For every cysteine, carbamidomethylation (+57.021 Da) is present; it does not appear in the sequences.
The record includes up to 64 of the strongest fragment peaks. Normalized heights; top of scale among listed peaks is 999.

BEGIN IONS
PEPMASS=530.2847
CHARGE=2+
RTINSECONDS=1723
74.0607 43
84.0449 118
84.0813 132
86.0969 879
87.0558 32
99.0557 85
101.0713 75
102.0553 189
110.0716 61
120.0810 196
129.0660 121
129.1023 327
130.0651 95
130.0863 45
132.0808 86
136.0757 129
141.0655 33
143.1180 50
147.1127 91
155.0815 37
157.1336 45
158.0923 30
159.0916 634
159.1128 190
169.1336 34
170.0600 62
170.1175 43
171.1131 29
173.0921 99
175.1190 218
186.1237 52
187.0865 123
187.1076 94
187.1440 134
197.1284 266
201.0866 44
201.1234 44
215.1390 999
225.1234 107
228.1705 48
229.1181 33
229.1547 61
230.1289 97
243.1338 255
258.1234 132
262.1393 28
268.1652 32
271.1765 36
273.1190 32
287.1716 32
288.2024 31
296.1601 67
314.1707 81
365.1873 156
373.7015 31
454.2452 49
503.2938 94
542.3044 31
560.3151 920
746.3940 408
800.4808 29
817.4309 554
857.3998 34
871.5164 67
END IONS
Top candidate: EIAWGSQIR 0.99
Molecular formula: C47H74N14O14
Theoretical neutral mass: 1058.5509 Da
Matched intensity: 66%
Bonds covered: 6 of 8
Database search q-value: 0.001
Fragment annotation: {"84.0449": "Imm-E-H2O", "86.0969": "Imm-L/I", "101.0713": "Imm-Q", "102.0553": "a1", "158.0923": "y1-NH3", "159.0916": "Imm-W", "175.1190": "y1", "215.1390": "a2", "225.1234": "b2-H2O", "230.1289": "int. AW-CO", "243.1338": "b2", "258.1234": "int. AW", "271.1765": "y2-NH3", "273.1190": "int. GSQ", "288.2024": "y2", "296.1601": "b3-H2O", "314.1707": "b3", "365.1873": "y6-NH3++", "373.7015": "y6++", "503.2938": "y4", "542.3044": "y5-H2O", "560.3151": "y5", "746.3940": "y6", "817.4309": "y7"}

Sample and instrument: Conditions of this sample: organism: SEM1b microbial consortium (Ruminiclostridium thermocellum, Coprothermobacter proteolyticus, Methanothermobacter thermautotrophicus and others); material: cells from culture; medium: spruce cellulose medium; time: 23 h. The sample was digested using trypsin. The fragmentation method was HCD, and the measurements were made on Q Exactive.